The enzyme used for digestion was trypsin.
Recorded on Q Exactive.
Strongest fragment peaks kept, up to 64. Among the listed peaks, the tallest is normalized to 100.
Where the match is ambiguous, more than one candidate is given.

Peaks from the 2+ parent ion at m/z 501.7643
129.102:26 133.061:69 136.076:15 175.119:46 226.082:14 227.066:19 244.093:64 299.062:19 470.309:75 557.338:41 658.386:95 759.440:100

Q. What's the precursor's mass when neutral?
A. 1001.514 Da. Working: subtract the proton mass 1.00728 from the m/z, then multiply by 2.

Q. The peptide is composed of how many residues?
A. 9 residues long.

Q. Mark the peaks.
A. 175.119: y1 +R, 470.309: y4 +PVV, 557.338: y5 +S, 658.386: y6 +T, 759.440: y7 +T, 244.093: b2 +DQ, 226.082: b2-H2O, 227.066: b2-NH3

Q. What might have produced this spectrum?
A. DQTTSPVVR (confidence 99%)